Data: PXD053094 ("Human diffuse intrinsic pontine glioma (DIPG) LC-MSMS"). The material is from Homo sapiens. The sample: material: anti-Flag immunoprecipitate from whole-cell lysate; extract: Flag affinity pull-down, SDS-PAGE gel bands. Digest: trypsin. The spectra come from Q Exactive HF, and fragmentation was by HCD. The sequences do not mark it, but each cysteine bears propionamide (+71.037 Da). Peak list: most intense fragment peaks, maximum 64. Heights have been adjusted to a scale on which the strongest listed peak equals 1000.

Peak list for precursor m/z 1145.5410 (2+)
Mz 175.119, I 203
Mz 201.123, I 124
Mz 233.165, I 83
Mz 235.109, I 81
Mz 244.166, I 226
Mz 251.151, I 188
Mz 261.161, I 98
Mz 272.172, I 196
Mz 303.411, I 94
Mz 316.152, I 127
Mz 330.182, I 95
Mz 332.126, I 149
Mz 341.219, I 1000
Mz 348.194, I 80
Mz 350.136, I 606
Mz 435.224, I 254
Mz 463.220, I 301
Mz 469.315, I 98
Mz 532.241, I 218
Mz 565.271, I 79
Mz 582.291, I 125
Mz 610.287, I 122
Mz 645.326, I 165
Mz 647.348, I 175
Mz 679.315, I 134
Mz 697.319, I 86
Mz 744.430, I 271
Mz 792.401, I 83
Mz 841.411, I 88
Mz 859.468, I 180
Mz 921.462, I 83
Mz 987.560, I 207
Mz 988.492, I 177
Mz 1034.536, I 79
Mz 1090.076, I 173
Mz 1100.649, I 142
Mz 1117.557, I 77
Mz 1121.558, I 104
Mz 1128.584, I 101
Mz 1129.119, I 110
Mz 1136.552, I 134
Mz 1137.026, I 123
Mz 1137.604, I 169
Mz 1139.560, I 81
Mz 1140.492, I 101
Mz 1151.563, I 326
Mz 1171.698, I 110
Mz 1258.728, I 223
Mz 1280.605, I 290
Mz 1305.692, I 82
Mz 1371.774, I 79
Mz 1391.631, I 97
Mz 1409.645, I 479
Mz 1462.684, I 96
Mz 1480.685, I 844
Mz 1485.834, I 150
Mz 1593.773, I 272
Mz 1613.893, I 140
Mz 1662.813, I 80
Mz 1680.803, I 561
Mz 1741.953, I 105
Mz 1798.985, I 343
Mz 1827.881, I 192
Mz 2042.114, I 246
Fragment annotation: 341.219 y3 | 1480.685 y13 | 350.136 b3 | 1680.803 y15 | 1409.645 y12 | 1151.563 y10 | 463.220 b4 | 1280.605 y11 | 1593.773 y14 | 744.430 y7 | 435.224 a4 | 244.166 y2 | 1827.881 y16 | 988.492 y9 | 332.126 b3-H2O | 679.315 b6-H2O | 1136.552 parent-H2O^2 | 316.152 SDL internal | 582.291 a5 | 201.123 SL internal | 1137.026 parent-NH3^2 | 610.287 b5 | 469.315 y4 | 261.161 LF internal | 1391.631 y12-H2O | 1462.684 y13-H2O | 330.182 LFS-H2O internal | 697.319 b6 | 792.401 b7-H2O | 233.165 LF-CO internal | 235.109 b2 | 348.194 LFS internal
Call: FSDLFSLAEEYEDSSTKPPK
Certainty: high
Mods: none
Molecular formula: C103H152N22O37
Mass error: -0.6 ppm
Intensity explained: 63%
Bonds covered: 14 of 19
Protein match: Integrator complex subunit 3 (INTS3, Q68E01)
Protein positions: 967-986
Protein's organism: Homo sapiens
Measured neutral mass: 2289.067 Da